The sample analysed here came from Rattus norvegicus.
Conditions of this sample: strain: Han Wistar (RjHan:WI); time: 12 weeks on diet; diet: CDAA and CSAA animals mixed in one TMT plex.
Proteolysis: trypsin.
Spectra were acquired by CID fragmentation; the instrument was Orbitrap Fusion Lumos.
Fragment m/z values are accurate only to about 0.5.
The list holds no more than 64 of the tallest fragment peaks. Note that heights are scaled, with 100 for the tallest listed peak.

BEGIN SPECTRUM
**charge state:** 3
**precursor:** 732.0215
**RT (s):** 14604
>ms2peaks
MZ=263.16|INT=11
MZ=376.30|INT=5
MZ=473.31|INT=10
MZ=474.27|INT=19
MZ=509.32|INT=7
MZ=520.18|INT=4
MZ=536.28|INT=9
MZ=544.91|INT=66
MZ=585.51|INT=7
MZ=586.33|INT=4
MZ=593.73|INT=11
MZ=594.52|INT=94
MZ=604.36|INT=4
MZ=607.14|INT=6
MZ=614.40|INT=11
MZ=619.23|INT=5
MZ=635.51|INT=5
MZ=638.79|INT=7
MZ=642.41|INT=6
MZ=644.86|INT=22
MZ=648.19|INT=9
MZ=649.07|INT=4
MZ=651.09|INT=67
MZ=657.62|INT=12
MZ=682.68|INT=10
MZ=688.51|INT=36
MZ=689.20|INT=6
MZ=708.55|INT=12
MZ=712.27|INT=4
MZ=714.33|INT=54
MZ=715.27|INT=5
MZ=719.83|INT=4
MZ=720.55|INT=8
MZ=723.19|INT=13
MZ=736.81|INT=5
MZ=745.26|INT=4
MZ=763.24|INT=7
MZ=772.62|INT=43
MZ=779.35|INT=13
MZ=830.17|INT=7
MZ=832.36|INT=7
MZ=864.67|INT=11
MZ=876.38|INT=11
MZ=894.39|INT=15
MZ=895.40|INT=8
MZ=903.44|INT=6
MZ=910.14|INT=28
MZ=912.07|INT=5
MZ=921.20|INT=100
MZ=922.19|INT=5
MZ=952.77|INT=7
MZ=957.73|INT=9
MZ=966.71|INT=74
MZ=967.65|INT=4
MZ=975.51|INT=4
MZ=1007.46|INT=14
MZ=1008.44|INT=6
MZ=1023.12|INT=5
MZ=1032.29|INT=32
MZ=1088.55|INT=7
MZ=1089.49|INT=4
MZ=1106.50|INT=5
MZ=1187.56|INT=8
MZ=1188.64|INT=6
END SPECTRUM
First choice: [+229.1629]-AETSDVANAVLDGADC[+57.0215]IML, probability 90%
Modifications: a TMT 6/10/11-plex tag on the N-terminus and carbamidomethylation on C16
Molecular formula: C88[13C]4H153N22[15N]O34S2
Bonds covered: 12 of 18
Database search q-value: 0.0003
Protein's organism: Rattus norvegicus
Specificity: one end was not made by the enzyme
Annotated peaks: 594.52: b10++, 966.71: b17++, 651.09: b11++, 544.91: b9++, 772.62: b14++, 1032.29: b18++, 910.14: b16++, 894.39: y8, 1007.46: y9, 779.35: y7, 708.55: b12++, 263.16: y2, 876.38: y8-H2O, 536.28: y4, 957.73: b17-H2O++, 895.40: y8 iso1, 1187.56: b10, 832.36: b6, 1088.55: b9, 903.44: b7, 1188.64: b10 iso1, 1008.44: y9 iso1, 736.81: b13++, 1106.50: y10, 376.30: y3, 1023.12: b18-H2O++, 1089.49: b9 iso1